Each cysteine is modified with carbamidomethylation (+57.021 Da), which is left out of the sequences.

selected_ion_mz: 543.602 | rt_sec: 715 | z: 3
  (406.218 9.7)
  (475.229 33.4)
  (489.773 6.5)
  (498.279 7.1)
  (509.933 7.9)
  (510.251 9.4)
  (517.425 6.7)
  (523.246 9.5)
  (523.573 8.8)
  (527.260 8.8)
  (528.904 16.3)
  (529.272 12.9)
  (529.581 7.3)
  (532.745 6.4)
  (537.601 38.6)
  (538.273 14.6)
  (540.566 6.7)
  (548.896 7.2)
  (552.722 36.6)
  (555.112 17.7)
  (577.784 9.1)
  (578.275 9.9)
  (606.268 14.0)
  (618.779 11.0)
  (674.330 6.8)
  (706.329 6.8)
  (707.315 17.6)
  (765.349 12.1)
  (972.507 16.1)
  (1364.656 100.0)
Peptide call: TYKKDGTQTMPCAK [0.90]
Calculated mass: 1627.7698 Da
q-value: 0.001
Protein: 1,3-beta-glucanosyltransferase (P43SY_004664, A0AAD5M1V6)
Protein positions: 212-225
Observed mass: 1627.784 Da
Residues whose order the peaks leave open: T1-Y2, K4-Q8, P11-K14
Assigned peaks: y(4) = 475.23, y(5) = 606.27, y(6) = 707.32, y(11)^2 = 618.78, y(12) = 1364.66

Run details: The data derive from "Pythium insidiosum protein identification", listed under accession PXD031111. Species of origin: Pythium sp. PV So7. Sample conditions: strain: Pi-S; material: cell-free culture filtrate; medium: Sabouraud dextrose broth; time: 7 days; treatment: 37 °C (body temperature). Cleaved with trypsin. Instrument: Bruker Daltonics micrOTOF series.